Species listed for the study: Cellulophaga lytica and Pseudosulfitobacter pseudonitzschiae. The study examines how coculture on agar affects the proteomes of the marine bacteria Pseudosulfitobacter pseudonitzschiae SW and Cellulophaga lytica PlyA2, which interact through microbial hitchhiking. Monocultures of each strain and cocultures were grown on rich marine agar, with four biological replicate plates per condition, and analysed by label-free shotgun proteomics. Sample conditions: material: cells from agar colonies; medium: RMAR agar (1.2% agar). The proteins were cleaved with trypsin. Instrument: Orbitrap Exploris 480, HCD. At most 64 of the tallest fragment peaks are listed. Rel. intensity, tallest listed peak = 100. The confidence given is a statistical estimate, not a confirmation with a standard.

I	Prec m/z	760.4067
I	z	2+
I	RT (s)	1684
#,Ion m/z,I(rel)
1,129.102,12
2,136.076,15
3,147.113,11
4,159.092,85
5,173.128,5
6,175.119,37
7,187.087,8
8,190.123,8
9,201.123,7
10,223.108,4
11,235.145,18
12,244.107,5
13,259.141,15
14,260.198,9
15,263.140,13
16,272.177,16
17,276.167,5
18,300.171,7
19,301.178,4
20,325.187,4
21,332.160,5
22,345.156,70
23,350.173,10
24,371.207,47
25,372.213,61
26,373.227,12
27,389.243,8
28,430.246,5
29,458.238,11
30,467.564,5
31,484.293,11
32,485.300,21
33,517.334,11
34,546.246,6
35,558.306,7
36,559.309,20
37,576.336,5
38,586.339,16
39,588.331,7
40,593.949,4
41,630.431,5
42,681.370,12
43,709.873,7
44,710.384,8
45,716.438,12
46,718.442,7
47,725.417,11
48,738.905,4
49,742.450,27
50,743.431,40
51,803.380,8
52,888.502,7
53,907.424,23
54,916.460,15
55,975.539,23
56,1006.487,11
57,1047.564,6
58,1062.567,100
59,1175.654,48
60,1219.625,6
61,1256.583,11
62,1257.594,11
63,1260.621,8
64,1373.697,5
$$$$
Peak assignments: 147.113 (y1 +K) | 260.198 (y2 +I) | 389.243 (y3 +E) | 517.334 (y4 +K) | 888.502 (y7 +EEI) | 975.539 (y8 +S) | 1062.567 (y9 +S) | 1175.654 (y10 +I) | 588.331 (y10²⁺) | 681.370 (y11²⁺ +W) | 709.873 (y12²⁺ +G) | 345.156 (b3 +TGW) | 458.238 (b4 +I) | 1260.621 (b11) | 1373.697 (b12 +I) | 129.102 (y1-H2O) | 372.213 (y3-NH3) | 430.246 (a4) | 173.128 (internal IS-CO) | 201.123 (internal IS) | 244.107 (internal GW) | 272.177 (internal WI-CO) | 300.171 (internal WI) | 159.092 (imm(W))
Top hit: TGWISSEEIKEIK (confidence 99%)
Elemental formula: C68H110N16O23
Theoretical neutral mass: 1518.7930 Da
Precursor error: +3.9 ppm
Intensity explained: 52%
Backbone bonds with an ion: 10 of 12
Taxon: Cellulophaga lytica
Measured neutral mass: 1518.799 Da
Residues the ladder does not order: E7-I9